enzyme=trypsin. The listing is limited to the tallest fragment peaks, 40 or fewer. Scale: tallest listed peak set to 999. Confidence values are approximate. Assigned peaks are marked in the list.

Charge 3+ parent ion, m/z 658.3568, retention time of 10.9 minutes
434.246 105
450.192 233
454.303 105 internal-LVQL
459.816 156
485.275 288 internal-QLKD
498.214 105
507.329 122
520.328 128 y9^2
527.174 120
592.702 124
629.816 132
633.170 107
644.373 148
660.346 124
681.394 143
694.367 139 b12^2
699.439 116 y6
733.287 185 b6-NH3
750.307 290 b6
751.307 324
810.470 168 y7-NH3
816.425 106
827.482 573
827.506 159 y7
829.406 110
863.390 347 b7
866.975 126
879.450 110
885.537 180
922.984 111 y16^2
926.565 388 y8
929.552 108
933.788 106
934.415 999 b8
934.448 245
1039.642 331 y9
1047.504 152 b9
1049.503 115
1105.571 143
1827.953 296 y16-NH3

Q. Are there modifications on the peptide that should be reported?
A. None to report.

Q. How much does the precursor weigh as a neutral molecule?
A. Multiplying (m/z − 1.00728) by 3 gives a neutral mass of 1972.049 Da.

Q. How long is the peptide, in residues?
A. Peptide length = 17 residues.

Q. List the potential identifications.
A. KNYDNDIALVQLKDPVK
Estimated confidence: confident, 99%
Not ruled out: nothing close

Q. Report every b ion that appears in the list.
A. b6, b7, b8, b9 and b12.

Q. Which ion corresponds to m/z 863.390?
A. Identity of m/z 863.390: b7 - the first 7 residues (KNYDNDI), charge 1+.